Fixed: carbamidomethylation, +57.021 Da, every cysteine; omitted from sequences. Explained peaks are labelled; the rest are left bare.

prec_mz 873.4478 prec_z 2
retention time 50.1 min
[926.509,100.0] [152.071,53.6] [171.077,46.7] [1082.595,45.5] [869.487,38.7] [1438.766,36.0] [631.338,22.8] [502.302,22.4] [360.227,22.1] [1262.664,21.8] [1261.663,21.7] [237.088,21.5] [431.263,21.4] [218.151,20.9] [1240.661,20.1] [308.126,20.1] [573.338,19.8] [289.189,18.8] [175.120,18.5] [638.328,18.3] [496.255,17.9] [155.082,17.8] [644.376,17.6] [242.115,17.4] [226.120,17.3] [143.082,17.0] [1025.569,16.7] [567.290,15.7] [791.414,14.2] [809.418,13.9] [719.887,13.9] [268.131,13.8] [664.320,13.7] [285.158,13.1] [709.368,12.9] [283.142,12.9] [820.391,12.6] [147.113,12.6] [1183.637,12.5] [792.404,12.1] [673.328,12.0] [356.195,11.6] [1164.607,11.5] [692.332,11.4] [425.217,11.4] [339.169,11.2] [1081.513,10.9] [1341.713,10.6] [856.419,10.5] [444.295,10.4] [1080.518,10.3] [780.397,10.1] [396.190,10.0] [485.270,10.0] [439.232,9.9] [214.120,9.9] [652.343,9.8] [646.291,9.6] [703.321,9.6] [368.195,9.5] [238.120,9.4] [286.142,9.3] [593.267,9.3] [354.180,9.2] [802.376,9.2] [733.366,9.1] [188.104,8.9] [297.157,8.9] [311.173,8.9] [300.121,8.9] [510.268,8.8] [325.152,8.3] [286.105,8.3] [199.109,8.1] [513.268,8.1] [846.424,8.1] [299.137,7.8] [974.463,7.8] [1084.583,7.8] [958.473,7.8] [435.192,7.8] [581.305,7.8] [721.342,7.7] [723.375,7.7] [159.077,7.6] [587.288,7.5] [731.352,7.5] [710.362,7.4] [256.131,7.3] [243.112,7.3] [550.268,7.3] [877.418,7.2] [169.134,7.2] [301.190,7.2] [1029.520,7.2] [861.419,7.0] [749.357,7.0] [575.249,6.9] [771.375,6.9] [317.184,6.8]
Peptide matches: unidentified
Precursor neutral mass: 1744.881 Da

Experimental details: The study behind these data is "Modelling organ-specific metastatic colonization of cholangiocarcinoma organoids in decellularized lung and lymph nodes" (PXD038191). Sample species: Homo sapiens. Decellularized scaffolds homogenized, reduced, alkylated, PNGase F and trypsin digested, C18 stage-tip desalted; nanoLC 90 min gradient, Orbitrap Fusion Lumos, HCD data-dependent acquisition, label-free. Sample conditions: material: decellularized lung tissue. The enzyme used for digestion was trypsin. The peptide ions were fragmented by HCD; the mass spectrometer was Orbitrap Fusion Lumos.